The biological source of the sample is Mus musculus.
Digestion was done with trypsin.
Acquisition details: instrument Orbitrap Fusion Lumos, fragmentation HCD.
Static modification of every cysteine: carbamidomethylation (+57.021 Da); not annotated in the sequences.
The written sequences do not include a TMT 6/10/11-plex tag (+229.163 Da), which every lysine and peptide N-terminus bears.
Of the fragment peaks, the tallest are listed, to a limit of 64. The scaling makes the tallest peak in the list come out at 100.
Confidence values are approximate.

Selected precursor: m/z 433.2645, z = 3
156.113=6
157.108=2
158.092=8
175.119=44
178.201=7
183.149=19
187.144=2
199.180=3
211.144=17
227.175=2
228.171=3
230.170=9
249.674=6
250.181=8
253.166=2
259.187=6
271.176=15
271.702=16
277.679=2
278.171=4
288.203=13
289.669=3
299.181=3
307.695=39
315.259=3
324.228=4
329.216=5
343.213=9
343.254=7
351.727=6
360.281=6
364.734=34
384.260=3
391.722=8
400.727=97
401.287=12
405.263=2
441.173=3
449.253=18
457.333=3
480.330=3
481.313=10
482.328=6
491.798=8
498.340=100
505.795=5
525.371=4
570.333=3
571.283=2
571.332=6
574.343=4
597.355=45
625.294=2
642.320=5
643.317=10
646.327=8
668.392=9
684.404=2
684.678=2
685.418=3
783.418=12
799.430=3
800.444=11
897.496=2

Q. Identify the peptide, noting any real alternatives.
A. LRDADPILR
Probability correct: 0.99

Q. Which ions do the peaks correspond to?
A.
| m/z | ion |
|---|---|
| 157.11 | y1-H2O |
| 158.09 | y1-NH3 |
| 175.12 | y1 |
| 183.15 | internal-PI-CO |
| 199.18 | internal-IL-CO |
| 211.14 | internal-PI |
| 227.18 | internal-IL |
| 230.17 | tag ion |
| 249.67 | y4 2+ |
| 250.18 | b2 2+ |
| 271.18 | y2-NH3 |
| 288.20 | y2 |
| 299.18 | b3-NH3 2+ |
| 307.70 | b3 2+ |
| 315.26 | a1 |
| 324.23 | internal-PIL |
| 343.21 | b4 2+ |
| 343.25 | b1 |
| 384.26 | y3-NH3 |
| 391.72 | b5-H2O 2+ |
| 400.73 | b5 2+ |
| 401.29 | y3 |
| 449.25 | b6 2+ |
| 480.33 | y4-H2O |
| 481.31 | y4-NH3 |
| 482.33 | b2-NH3 |
| 498.34 | y4 |
| 505.80 | b7 2+ |
| 597.36 | b3-NH3 |
| 668.39 | b4-NH3 |
| 684.40 | y6 |
| 685.42 | b4 |
| 783.42 | b5-NH3 |
| 799.43 | y7 |
| 800.44 | b5 |
| 897.50 | b6 |

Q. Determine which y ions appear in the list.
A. y1, y2, y3, y4, y6 and y7.

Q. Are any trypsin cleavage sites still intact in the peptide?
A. Yes: after R2 (1 in all).

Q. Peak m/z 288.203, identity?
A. The ion y2 gives the peak at m/z 288.203; it corresponds to the last 2 residues (LR), charge 1+.

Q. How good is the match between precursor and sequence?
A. m/z calculated: 433.2645. Resulting error: 0.0 ppm.